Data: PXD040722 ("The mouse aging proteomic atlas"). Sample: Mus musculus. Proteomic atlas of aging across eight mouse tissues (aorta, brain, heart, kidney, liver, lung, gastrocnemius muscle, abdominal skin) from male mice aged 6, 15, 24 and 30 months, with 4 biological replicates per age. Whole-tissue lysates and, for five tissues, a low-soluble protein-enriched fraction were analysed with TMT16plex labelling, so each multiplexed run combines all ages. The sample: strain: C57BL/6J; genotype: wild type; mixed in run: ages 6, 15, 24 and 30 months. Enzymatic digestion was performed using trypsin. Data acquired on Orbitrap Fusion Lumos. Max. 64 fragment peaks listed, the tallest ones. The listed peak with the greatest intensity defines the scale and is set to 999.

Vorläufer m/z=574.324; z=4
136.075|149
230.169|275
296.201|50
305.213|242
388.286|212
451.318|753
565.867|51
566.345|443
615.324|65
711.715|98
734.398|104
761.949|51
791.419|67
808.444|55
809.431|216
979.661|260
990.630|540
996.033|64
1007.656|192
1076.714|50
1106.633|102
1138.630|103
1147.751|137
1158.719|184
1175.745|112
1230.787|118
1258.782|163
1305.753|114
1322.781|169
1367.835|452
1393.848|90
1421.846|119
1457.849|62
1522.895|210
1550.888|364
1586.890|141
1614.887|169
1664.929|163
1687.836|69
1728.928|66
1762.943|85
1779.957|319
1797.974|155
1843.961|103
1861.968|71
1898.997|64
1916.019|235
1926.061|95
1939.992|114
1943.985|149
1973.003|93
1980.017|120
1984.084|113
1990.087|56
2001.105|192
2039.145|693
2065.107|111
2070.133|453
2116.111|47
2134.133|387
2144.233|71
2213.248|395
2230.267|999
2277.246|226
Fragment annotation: 451.318 (y1 +K[+304.2071]), 566.345 (y2 +D), 809.431 (y4 +EN), 1007.656 (b3 +[+304.2071]-RK[+304.2071]N), 1175.745 (b5 +PA), 1322.781 (b6 +M[+15.9949]), 1614.887 (b8 +YE), 1728.928 (b9 +N), 1843.961 (b10 +D), 615.324 (b10+++), 791.419 (y4-H2O), 990.630 (b3-NH3), 1158.719 (b5-NH3), 1258.782 (b6-CH4SO), 1305.753 (b6-NH3), 1421.846 (b7-CH4SO), 1550.888 (b8-CH4SO), 1664.929 (b9-CH4SO), 1779.957 (b10-CH4SO), 979.661 (a3), 1147.751 (a5), 1586.890 (a8), 136.075 (immonium Y), 305.213 (cleaved tag)
ID: [+304.2071]-RK[+304.2071]NPAM[+15.9949]YENDK[+304.2071] - high, 99%
PTMs: a TMTpro tag on the N-terminus, a TMTpro tag on K2, oxidation on M6 and a TMTpro tag on K11; Chemical formula: C81[13C]21H167N21[15N]6O29S; Monoisotopic mass: 2293.2670 Da; Share of listed intensity explained: 42%; Bond coverage: 7 of 10; Species: Mus musculus; Precursor neutral mass: 2293.267 Da; Residues the ladder does not order: R1-N3, P4-A5